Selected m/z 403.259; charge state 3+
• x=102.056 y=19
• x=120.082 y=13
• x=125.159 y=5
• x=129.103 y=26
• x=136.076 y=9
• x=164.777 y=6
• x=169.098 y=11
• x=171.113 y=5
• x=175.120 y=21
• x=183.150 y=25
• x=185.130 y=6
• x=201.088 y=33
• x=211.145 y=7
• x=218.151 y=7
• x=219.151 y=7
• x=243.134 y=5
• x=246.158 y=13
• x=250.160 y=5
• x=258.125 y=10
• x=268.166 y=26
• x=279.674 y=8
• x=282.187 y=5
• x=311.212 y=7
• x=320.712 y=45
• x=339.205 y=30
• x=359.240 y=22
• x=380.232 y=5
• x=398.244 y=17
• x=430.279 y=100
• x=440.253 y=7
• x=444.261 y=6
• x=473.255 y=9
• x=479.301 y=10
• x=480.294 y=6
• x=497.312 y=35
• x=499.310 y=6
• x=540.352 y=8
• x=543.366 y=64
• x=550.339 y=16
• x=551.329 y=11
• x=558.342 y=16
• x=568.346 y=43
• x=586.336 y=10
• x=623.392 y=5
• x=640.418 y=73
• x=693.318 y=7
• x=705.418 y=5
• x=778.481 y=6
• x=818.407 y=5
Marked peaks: 175.120 = y1 +R, 246.158 = y2 +A, 359.240 = y3 +L, 430.279 = y4 +A, 543.366 = y5 +L, 640.418 = y6 +P, 320.712 = y6^2, 398.244 = b4, 497.312 = b5 +V, 568.346 = b6 +A, 778.481 = b8 +PL, 623.392 = y6-NH3, 380.232 = b4-H2O, 479.301 = b5-H2O, 480.294 = b5-NH3, 550.339 = b6-H2O, 551.329 = b6-NH3, 540.352 = a6, 169.098 = internal PA, 171.113 = internal AV, 183.150 = internal PL-CO, 185.130 = internal LA, 211.145 = internal PL, 268.166 = internal PAV, 339.205 = internal PAVA
Sequences that fit: {"KTPAVAPLALAR": "very high, 99%"}
PTMs: none
Formula: C55H98N16O14
Calculated monoisotopic mass: 1206.7448 Da
Share of listed intensity explained: 72%
Cleavages seen: 8 of 11
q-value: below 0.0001
Source protein: Phosphodiesterase (C3Y92_10625, A0A4P6HKF9)
Residues: 193-204
Precursor neutral mass: 1206.755 Da

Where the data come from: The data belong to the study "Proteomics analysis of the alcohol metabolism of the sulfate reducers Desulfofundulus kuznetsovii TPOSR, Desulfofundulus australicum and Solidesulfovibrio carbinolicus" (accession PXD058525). Sample details: material: cells; genotype: wild type; treatment: electron donor: ethanol; dose: 20 mM; medium: sulfate basal medium with cobalt and vitamin B12; time: mid-exponential phase. The protein sample was treated with trypsin for digestion. Instrument used: Orbitrap Exploris 480. Fragmentation used: HCD.